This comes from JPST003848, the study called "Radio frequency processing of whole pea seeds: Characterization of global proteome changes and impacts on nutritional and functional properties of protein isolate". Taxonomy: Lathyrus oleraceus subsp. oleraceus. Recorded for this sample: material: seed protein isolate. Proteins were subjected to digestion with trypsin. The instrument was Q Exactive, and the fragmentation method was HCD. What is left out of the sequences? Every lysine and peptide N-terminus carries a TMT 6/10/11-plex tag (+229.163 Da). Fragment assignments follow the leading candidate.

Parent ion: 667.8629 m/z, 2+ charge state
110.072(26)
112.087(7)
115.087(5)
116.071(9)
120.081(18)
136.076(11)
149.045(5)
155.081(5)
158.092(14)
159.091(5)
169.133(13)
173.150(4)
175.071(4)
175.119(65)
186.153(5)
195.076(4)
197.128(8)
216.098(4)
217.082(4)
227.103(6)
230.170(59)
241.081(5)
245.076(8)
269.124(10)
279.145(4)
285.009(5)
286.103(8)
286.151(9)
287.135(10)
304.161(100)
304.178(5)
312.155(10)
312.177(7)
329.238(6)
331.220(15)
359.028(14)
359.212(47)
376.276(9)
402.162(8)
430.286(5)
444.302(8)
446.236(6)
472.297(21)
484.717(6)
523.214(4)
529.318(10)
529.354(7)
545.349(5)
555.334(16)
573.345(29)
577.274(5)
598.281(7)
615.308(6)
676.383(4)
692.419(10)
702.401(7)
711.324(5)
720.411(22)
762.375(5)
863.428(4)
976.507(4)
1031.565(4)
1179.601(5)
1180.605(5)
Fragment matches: y1 (175.119), y2 (304.161), y5 (615.308), y6 (762.375), y7 (863.428), y8 (976.507), b1 (359.212), b2 (472.297), b3 (573.345), b4 (720.411), b7 (1031.565), y1-NH3 (158.092), y2-H2O (286.151), y2-NH3 (287.135), y3-NH3 (402.162), y5-NH3 (598.281), b3-H2O (555.334), b4-H2O (702.401), a1 (331.220), a2 (444.302), a3 (545.349), a4 (692.419), internal PV-CO (169.133), internal PV (197.128), internal DE-CO (217.082), internal DE (245.076), internal PVD (312.155), immonium R-NH3 (112.087), immonium F (120.081), intact tag (230.170)
Likeliest peptide: ELTFPVDER (confidence 99%)
Mods: only the fixed ones | Error: +2.4 ppm | Explained intensity: 71% | Cleavages seen: 6 of 8 | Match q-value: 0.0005 | Precursor neutral mass: 1333.711 Da